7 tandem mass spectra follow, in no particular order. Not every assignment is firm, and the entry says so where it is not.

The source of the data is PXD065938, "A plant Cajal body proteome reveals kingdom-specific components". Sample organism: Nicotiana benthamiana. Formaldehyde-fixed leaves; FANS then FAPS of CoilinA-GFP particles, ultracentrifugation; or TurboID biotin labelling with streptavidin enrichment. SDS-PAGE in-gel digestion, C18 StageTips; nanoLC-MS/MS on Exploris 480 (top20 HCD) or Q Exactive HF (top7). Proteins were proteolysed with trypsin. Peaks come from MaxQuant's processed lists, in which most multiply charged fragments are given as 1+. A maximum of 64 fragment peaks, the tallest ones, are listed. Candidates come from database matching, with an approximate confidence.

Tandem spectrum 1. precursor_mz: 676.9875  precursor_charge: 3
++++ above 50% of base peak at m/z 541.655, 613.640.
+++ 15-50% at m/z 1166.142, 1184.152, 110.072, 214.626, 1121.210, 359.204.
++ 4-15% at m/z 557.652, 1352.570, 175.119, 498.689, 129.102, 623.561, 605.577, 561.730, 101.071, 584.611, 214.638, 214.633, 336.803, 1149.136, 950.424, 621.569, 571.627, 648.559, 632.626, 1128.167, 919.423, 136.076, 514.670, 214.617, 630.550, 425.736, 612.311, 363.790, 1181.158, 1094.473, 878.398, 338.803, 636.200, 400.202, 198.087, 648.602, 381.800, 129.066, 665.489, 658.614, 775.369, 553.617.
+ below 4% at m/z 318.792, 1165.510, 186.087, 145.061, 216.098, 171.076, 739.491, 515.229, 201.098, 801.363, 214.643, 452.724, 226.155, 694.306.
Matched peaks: 175.119 is y1+ +R | 878.398 is y9+ | 1094.473 is y11+ +SE | 1165.510 is y12+ +A | 950.424 is y19++ | 226.155 is b2+ +KP | 101.071 is Imm-Q | 110.072 is Imm-H
Call: KPTAQEAHASESSDGTQGAR via the M+1 peak
Confidence: 70%

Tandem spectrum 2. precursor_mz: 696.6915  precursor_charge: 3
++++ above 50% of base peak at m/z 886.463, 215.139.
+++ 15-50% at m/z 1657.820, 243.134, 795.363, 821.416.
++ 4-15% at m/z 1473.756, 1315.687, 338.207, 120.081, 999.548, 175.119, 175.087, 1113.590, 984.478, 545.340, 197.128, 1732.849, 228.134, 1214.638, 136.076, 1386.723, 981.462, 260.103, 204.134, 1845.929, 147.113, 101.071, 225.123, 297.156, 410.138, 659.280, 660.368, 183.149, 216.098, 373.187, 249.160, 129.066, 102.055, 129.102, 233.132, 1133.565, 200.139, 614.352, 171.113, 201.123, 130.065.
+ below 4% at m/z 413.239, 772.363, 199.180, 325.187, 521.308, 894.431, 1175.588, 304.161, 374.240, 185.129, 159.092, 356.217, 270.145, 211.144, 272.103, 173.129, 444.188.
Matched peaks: 175.119 is y1+ +R | 304.161 is y2+ +E | 545.340 is y4+ +LK | 660.368 is y5+ +D | 886.463 is y7+ +PE | 999.548 is y8+ +L | 1113.590 is y9+ +N | 1214.638 is y10+ +T | 1315.687 is y11+ +T | 1386.723 is y12+ +A | 1473.756 is y13+ +S | 1732.849 is y15+ +GW(ox) | 1845.929 is y16+ +L | 243.134 is b2+ +EI | 356.217 is b3+ +L | 413.239 is b4+ +G | 1657.820 is y14-H2O+ | 225.123 is b2-H2O+ | 338.207 is b3-H2O+ | 102.055 is a1+ | 215.139 is a2+ | 171.113 is int LG | 183.149 is int LP-CO | 200.139 is int NL-CO | 211.144 is int LP | 216.098 is int TN | 228.134 is int NL | 260.103 is int GW(ox) | 325.187 is int NLP | 373.187 is int LGW(ox) | 159.092 is Imm-W
Call: EILGW(ox)SATTNLPEDLKER
Confidence: 90%

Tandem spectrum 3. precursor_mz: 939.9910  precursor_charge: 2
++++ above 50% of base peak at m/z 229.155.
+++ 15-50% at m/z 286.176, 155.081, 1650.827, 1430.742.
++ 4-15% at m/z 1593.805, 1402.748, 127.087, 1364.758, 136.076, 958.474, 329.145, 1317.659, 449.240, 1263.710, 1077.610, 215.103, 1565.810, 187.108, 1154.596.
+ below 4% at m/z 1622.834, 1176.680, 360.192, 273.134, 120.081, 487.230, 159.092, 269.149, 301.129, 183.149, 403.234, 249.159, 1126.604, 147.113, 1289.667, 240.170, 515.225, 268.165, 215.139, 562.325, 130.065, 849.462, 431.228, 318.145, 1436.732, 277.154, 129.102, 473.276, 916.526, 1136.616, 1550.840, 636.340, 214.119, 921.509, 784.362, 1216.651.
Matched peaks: 229.155 is y2+ +PL | 286.176 is y3+ +G | 449.240 is y4+ +Y | 562.325 is y5+ +I | 921.509 is y8+ +PVY | 1077.610 is y9+ +R | 1176.680 is y10+ +V | 1263.710 is y11+ +S | 1364.758 is y12+ +T | 1550.840 is y13+ +W | 215.103 is b2+ +DV | 329.145 is b3+ +N | 515.225 is b4+ +W | 958.474 is b8+ | 1154.596 is b10+ +PV | 1317.659 is b11+ +Y | 1430.742 is b12+ +I | 1593.805 is b13+ +Y | 1650.827 is b14+ +G | 268.165 is y3-H2O+ | 431.228 is y4-H2O+ | 784.362 is b7-H2O+ | 187.108 is a2+ | 487.230 is a4+ | 1126.604 is a10+ | 1289.667 is a11+ | 1402.748 is a12+ | 1565.810 is a13+ | 1622.834 is a14+ | 127.087 is int GP-CO | 155.081 is int GP | 214.119 is int VN | 249.159 is int YI-CO | 273.134 is int NW-CO | 277.154 is int YI | 301.129 is int NW | 318.145 is int YGP | 360.192 is int PVY | 473.276 is int PVYI | 636.340 is int PVYIY | 136.076 is Imm-Y | 159.092 is Imm-W
Call: DVNWTSVRPVYIYGPL
Confidence: 99%

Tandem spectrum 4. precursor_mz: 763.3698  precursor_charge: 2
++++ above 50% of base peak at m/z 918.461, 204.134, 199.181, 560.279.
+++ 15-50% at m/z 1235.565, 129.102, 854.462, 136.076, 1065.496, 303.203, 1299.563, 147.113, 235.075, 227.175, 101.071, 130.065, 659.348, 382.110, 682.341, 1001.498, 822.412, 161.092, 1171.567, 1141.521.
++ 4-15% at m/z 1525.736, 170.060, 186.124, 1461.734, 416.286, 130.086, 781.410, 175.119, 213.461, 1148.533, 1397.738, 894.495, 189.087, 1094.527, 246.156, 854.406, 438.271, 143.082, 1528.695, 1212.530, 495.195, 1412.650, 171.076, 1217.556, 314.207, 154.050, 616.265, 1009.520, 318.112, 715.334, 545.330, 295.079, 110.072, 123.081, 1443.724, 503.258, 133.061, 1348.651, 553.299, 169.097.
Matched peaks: 147.113 is y1+ +K | 204.134 is y2+ +G | 303.203 is y3+ +V | 416.286 is y4+ +L | 545.330 is y5+ +E | 918.461 is y8+ +PM(ox)E | 1212.530 is y10+ +MM(diox) | 1299.563 is y11+ +S | 1412.650 is y12+ +L | 227.175 is b2+ +IL | 314.207 is b3+ +S | 129.102 is y1-H2O+ | 130.086 is y1-NH3+ | 186.124 is y2-H2O+ | 854.462 is y8-CH4SO+ | 1148.533 is y10-CH4SO+ | 1235.565 is y11-CH4SO+ | 1348.651 is y12-CH4SO+ | 199.181 is a2+ | 1525.736 is prec+ | 382.110 is int SMM(diox) | 495.195 is int LSMM(diox) | 616.265 is int PM(ox)EEL | 715.334 is int PM(ox)EELV
Call: ILSMM(diox)PM(ox)EELVGK
Confidence: 60%
Could also be: ILSM(diox)MPM(ox)EELVGK 30%
The peaks do not settle the modification site.

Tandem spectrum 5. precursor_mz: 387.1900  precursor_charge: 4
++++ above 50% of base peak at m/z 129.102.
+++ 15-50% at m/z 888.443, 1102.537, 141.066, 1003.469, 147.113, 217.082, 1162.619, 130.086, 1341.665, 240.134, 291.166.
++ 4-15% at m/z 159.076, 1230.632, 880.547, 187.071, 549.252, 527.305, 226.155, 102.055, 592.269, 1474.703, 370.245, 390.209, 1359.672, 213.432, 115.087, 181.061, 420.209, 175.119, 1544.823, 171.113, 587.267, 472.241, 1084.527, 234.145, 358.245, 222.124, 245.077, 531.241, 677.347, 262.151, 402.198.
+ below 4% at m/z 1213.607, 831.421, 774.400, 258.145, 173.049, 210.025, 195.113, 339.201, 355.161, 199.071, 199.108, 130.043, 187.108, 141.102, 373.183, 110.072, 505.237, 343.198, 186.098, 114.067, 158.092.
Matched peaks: 147.113 is y1+ +K | 234.145 is y2+ +S | 291.166 is y3+ +G | 420.209 is y4+ +E | 549.252 is y5+ +E | 677.347 is y6+ +K | 774.400 is y7+ +P | 831.421 is y8+ +G | 888.443 is y9+ +G | 1003.469 is y10+ +D | 1102.537 is y11+ +V | 1230.632 is y12+ +K | 1359.672 is y13+ +E | 1474.703 is y14+ +D | 187.071 is b2+ +AD | 129.102 is y1-H2O+ | 130.086 is y1-NH3+ | 402.198 is y4-H2O+ | 531.241 is y5-H2O+ | 1084.527 is y11-H2O+ | 1213.607 is y12-NH3+ | 1341.665 is y13-H2O+ | 159.076 is a2+ | 217.082 is int DE-CO | 226.155 is int PK | 240.134 is int EK-H2O | 245.077 is int DE | 258.145 is int EK | 343.198 is int KVD | 472.241 is int DEKV | 102.055 is Imm-E
Call: ADEKVDGGPKEEGSK
Confidence: 75%

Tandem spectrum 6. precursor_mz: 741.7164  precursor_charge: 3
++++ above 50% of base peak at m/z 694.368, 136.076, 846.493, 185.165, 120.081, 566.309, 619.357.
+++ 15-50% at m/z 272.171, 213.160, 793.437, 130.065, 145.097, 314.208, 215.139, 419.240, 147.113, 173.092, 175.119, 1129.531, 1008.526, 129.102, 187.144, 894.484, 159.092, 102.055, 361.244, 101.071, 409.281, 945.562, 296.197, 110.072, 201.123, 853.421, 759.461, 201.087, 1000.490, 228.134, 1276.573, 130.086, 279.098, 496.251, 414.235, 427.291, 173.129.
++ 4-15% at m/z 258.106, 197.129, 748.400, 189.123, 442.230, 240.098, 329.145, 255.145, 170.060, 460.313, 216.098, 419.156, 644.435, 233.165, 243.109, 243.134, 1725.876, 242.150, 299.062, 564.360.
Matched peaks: 175.119 is y1+ +R | 272.171 is y2+ +P | 419.240 is y3+ +F | 566.309 is y4+ +F | 694.368 is y5+ +Q | 793.437 is y6+ +V | 894.484 is y7+ +T | 1008.526 is y8+ +N | 213.160 is b2+ +IV | 314.208 is b3+ +T | 427.291 is b4+ +L | 255.145 is y2-NH3+ | 496.251 is y8-NH3++ | 296.197 is b3-H2O+ | 409.281 is b4-H2O+ | 185.165 is a2+ | 101.071 is Imm-Q | 102.055 is Imm-E | 120.081 is Imm-F
Call: IVTLVEQESN(deam)TNTVQFFPR
Confidence: 60%
Could also be: IVTLVEQ(deam)ESNTNTVQFFPR 20%; IVTLVEQESNTNTVQFFPR via the M+1 peak 5%
The extra dalton could be deamidation or an isotope peak.

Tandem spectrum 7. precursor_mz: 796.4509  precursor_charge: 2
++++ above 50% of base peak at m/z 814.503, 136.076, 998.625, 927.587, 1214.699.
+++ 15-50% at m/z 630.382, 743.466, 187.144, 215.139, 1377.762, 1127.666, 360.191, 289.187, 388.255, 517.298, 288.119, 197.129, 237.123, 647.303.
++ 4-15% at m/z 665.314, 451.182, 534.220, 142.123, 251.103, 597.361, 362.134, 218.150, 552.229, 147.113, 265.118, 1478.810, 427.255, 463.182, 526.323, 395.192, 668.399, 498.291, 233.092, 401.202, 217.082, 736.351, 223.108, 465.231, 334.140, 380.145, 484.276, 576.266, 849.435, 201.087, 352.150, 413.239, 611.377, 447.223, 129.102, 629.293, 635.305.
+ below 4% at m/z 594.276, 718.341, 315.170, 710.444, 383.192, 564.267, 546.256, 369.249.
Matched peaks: 147.113 is y1+ +K | 218.150 is y2+ +A | 289.187 is y3+ +A | 388.255 is y4+ +V | 517.298 is y5+ +E | 630.382 is y6+ +L | 743.466 is y7+ +I | 814.503 is y8+ +A | 927.587 is y9+ +I | 998.625 is y10+ +A | 1127.666 is y11+ +E | 1214.699 is y12+ +S | 1377.762 is y13+ +Y | 1478.810 is y14+ +T | 215.139 is b2+ +IT | 465.231 is b4+ +YS | 594.276 is b5+ +E | 665.314 is b6+ +A | 849.435 is b8+ +IA | 129.102 is y1-H2O+ | 197.129 is b2-H2O+ | 360.191 is b3-H2O+ | 447.223 is b4-H2O+ | 576.266 is b5-H2O+ | 647.303 is b6-H2O+ | 187.144 is a2+ | 201.087 is int EA | 217.082 is int SE | 223.108 is int YS-CO | 233.092 is int YS-H2O | 237.123 is int TY-CO | 251.103 is int YS | 265.118 is int TY | 288.119 is int SEA | 334.140 is int TYS-H2O | 352.150 is int TYS | 362.134 is int YSE-H2O | 369.249 is int AIAI | 380.145 is int YSE | 401.202 is int SEAI | 413.239 is int LEVA | 427.255 is int AILE | 451.182 is int YSEA | 136.076 is Imm-Y
Call: ITYSEAIAILEVAAK
Confidence: 75%